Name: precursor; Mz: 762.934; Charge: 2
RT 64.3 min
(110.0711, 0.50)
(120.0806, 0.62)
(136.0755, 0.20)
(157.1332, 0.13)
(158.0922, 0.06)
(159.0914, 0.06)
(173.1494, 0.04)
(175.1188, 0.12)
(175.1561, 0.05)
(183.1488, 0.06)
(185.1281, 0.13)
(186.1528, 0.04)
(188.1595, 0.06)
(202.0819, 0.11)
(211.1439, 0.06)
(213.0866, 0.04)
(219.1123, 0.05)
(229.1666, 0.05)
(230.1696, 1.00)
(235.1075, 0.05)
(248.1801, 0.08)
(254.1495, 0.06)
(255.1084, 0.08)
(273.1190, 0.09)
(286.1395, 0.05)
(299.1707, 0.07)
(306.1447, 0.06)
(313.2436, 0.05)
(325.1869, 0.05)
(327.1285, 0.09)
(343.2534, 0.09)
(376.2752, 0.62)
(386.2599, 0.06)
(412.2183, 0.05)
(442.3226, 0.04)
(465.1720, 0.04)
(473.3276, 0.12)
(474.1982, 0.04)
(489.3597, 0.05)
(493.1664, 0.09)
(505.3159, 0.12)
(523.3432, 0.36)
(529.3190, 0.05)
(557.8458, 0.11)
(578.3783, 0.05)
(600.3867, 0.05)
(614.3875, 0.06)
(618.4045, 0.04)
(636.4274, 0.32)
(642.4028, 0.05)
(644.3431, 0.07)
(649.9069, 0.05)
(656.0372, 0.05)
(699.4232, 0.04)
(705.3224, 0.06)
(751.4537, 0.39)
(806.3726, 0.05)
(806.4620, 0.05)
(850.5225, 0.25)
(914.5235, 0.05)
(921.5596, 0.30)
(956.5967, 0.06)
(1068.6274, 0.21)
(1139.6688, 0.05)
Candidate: LANSAFAVDLFK[TMT6plex] 99%
Modified residues: a TMT 6/10/11-plex tag on K12 | Elemental formula: C69[13C]4H114N15[15N]O19 | Calculated mass: 1523.8551 Da | Protein: Serpin B5 (Serpinb5, P70124) | Location: 6-17 | Species: Mus musculus | Residues whose order the peaks leave open: L1-A2
Explained peaks: 120.0806 imm. F | 157.1332 a2 | 185.1281 b2 | 202.0819 int(NS) | 219.1123 int(AF) | 230.1696 whole tag | 255.1084 int(ANS-H2O) | 273.1190 int(ANS) | 286.1395 int(AVD) | 299.1707 b3 | 306.1447 int(SAF) | 376.2752 y1 | 523.3432 y2 | 636.4274 y3 | 751.4537 y4 | 850.5225 y5 | 921.5596 y6 | 1068.6274 y7 | 1139.6688 y8

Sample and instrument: The material is from Mus musculus. The sample: strain: C57BL/6N; sex: male and female mixed in TMT set. Digestion: trypsin. Spectra were recorded on Orbitrap Exploris 240 using HCD fragmentation.